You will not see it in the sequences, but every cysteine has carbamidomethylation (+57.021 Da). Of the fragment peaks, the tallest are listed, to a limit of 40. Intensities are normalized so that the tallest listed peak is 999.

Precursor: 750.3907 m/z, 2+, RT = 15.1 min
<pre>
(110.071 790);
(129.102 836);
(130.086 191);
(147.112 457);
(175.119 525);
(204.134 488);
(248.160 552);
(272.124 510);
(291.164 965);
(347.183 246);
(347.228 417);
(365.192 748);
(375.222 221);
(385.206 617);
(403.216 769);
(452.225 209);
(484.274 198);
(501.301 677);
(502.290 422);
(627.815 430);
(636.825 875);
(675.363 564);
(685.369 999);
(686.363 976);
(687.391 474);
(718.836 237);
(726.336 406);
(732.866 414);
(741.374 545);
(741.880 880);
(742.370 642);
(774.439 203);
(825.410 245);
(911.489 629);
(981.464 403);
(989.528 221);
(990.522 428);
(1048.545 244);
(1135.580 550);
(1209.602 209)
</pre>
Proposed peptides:
1. NLHSHHVSSPLSGK [99%]
Monoisotopic mass: 1498.7641 Da; Cleavages seen: 10 of 13; Source protein: MIR domain-containing protein (100119531, A0A7M7G277); Position in protein: 111-124; Taxon: Nasonia vitripennis; Residues whose order the peaks leave open: N1-L2, P10-L11
Explained peaks:
immonium H 110.071
y1-H2O 129.102
y1-NH3 130.086
y1 147.112
y2 204.134
internal SSP 272.124
y3 291.164
b3-H2O 347.183
b3 365.192
internal SSPL 385.206
b4 452.225
y5-NH3 484.274
y5 501.301
y12-H2O++ 627.815
y12++ 636.825
y7 675.363
b6 726.336
precursor-H2O++ 741.374
precursor-NH3++ 741.880
y8 774.439
b7 825.410
y9 911.489
b9-H2O 981.464
y10 1048.545
y11 1135.580
b11 1209.602

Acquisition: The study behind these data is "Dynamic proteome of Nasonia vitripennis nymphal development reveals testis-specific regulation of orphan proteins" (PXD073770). Sampled organism(s): Nasonia vitripennis. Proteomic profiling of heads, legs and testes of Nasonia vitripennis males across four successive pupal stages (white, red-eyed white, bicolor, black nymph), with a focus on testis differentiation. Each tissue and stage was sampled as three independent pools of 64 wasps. Protease for the digest: trypsin. Measured on Q Exactive HF.